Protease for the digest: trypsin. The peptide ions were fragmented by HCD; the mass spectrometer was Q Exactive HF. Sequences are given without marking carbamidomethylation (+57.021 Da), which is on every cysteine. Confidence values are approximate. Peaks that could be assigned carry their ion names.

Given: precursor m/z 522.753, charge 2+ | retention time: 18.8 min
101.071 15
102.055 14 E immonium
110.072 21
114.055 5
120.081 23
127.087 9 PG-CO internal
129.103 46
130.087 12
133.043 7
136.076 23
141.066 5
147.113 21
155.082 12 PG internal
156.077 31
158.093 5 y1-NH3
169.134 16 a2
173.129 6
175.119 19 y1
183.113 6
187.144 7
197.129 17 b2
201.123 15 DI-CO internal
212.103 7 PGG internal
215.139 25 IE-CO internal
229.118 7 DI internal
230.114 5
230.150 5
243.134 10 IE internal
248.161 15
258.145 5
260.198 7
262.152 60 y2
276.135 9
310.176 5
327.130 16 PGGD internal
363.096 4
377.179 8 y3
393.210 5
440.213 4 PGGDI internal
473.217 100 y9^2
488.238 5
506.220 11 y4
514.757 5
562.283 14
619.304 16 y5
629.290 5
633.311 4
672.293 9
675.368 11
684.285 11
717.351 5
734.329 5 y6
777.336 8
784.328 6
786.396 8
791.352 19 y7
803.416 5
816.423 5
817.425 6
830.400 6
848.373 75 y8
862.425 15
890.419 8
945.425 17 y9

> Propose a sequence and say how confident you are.
VPGGDIEDSR
Estimated confidence: 99%

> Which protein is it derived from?
T-complex protein 1 subunit gamma (LOC116306122, A0A6P8IY04, Actinia tenebrosa), residues 201 to 210.

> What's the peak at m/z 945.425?
The identity of the m/z 945.425 peak is y9: the last 9 residues (PGGDIEDSR), charge 1+.